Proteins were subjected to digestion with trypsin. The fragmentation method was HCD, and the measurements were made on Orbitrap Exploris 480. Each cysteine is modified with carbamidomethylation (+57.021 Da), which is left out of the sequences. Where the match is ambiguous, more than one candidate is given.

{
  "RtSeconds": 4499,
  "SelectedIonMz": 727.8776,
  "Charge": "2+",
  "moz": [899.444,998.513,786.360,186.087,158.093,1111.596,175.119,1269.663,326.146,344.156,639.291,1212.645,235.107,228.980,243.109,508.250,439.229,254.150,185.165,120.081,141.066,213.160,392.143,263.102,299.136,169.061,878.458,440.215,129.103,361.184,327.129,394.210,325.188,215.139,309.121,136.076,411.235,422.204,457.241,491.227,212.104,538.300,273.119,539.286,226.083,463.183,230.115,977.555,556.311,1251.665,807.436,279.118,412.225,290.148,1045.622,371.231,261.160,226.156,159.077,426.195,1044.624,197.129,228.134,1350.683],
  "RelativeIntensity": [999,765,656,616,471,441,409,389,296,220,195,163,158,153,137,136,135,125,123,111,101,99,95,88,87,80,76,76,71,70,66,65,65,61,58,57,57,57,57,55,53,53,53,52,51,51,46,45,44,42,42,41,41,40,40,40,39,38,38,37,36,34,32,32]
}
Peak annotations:
ion	m/z
imm F	120.081
internal-GT-H2O	141.066
a2	158.093
internal-GT	159.077
b2-NH3	169.061
y1	175.119
internal-LV-CO	185.165
b2	186.087
internal-TL-H2O	197.129
internal-AGT-H2O	212.104
internal-LV	213.160
internal-TL	215.139
b3-NH3	226.083
internal-AGT	230.115
b3	243.109
internal-IF	261.160
y2-NH3	273.119
internal-FM	279.118
y2	290.148
b4-H2O	326.146
b4-NH3	327.129
b4	344.156
y3	361.184
internal-GTLV	371.231
b5-H2O	439.229
b5-NH3	440.215
b5	457.241
y4-NH3	491.227
y4	508.250
b6-H2O	538.300
b6-NH3	539.286
b6	556.311
y5	639.291
y6	786.360
y7	899.444
y8	998.513
y9	1111.596
y10	1212.645
y11-H2O	1251.665
y11	1269.663
First choice: NAGTLVIFMFADR
ID confidence: 99%
Modifications: none
Precursor error: +1.3 ppm
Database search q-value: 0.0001
Order not fixed by the main ion series: N1-A2